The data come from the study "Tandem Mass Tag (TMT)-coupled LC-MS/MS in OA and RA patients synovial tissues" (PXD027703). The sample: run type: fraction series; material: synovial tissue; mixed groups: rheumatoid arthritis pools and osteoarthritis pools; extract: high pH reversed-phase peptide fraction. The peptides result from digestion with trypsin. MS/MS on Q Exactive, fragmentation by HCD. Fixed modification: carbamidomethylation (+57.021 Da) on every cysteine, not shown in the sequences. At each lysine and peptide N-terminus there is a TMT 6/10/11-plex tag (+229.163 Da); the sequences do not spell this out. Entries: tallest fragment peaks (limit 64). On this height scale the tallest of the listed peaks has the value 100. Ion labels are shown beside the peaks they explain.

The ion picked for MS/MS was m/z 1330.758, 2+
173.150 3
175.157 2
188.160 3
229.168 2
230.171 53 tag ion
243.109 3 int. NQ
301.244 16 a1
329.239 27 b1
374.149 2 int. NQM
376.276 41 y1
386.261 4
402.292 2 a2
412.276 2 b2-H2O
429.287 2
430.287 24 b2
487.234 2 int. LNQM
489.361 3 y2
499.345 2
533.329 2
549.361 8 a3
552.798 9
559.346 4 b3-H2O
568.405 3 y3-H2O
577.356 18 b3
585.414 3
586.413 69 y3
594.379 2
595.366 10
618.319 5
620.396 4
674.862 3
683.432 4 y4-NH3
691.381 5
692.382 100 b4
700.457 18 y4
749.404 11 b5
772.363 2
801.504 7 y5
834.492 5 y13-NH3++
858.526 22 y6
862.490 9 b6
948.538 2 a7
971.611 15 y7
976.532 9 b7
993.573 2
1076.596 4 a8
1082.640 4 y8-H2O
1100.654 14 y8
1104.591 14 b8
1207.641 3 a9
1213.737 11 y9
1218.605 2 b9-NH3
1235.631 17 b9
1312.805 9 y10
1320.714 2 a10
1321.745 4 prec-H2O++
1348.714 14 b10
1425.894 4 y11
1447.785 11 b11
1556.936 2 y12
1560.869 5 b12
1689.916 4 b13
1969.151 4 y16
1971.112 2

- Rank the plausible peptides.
  VTFN(deam)GLNQMIVIELGTNPLK, 99%

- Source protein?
  Decorin (DCN, P07585), residues 168 to 187.

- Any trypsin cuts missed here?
  Zero.